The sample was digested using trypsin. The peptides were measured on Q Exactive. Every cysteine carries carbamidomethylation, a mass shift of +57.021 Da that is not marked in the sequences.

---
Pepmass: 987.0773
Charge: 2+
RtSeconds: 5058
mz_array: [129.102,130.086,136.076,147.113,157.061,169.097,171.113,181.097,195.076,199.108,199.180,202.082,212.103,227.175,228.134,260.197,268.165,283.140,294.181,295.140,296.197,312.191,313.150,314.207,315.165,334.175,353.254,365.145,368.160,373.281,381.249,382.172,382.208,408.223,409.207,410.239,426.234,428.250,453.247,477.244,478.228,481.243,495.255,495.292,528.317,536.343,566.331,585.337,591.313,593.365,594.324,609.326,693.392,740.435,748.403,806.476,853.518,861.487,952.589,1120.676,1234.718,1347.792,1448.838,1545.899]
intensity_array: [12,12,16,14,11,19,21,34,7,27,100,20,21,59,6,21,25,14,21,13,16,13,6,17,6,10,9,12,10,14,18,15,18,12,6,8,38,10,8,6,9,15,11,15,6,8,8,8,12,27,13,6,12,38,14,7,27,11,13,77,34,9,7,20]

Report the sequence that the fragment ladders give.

Precursor m/z 987.0773, charge 2+, neutral mass 1972.140 Da.

y ladder (C-terminus first), start = water + proton (19.018):
y1 147.113: +128.095 = K
y2 260.197: +113.084 = L/I
y3 373.281: +113.084 = L/I
y4 536.343: +163.062 = Y
y5 593.365: +57.022 = G
y6 740.435: +147.070 = F
y7 853.518: +113.083 = L/I
y8 952.589: +99.071 = V
y10 1120.676: +168.087 = maybe A + P; order not shown
y11 1234.718: +114.042 = N
y12 1347.792: +113.074 = L/I
y13 1448.838: +101.046 = T
y14 1545.899: +97.061 = P
Subtract the last y ion from the whole peptide (MH+): 427.25 = a gap (residues unknown)

b ladder, starting at 1.007 for a proton, read from the N-terminus:
b2 227.175: +226.168 = maybe L/I + L/I
b3 314.207: +87.032 = S
b4 428.250: +114.043 = N

The steps fix <gap 226.168>SNPTLN<gap 168.087>VLFGYLLK, where a mass stands for residues that they leave open. L = Leu or Ile.

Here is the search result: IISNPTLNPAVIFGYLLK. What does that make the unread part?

226.168 = II (calculated 226.168)
168.087 = PA (calculated 168.090)
Whole peptide: calculated 1972.140 Da, measured 1972.140.

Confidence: 99%
Fragment annotation: 129.10 -> y1-H2O | 130.09 -> y1-NH3 | 136.08 -> imm(Y) | 147.11 -> y1 | 169.10 -> internal PA | 171.11 -> internal AV | 181.10 -> internal PT-H2O | 199.11 -> internal PT | 199.18 -> a2 | 202.08 -> internal SN | 212.10 -> internal NP | 227.18 -> b2 | 228.13 -> internal LN | 260.20 -> y2 | 268.17 -> internal PAV | 283.14 -> internal NPA | 294.18 -> internal PTL-H2O | 295.14 -> internal NPT-H2O | 296.20 -> b3-H2O | 312.19 -> internal PTL | 313.15 -> internal NPT | 314.21 -> b3 | 315.17 -> internal ISN | 334.18 -> internal GYL | 368.16 -> internal FGY | 373.28 -> y3 | 381.25 -> internal PAVI | 382.21 -> internal NPAV | 410.24 -> b4-H2O | 426.23 -> internal NPTL | 428.25 -> b4 | 481.24 -> internal IFGY | 528.32 -> internal PAVIF | 536.34 -> y4 | 585.34 -> internal PAVIFG | 593.37 -> y5 | 594.32 -> internal PTLNPA | 609.33 -> b6-NH3 | 740.44 -> y6 | 853.52 -> y7 | 952.59 -> y8 | 1120.68 -> y10 | 1234.72 -> y11 | 1347.79 -> y12 | 1448.84 -> y13 | 1545.90 -> y14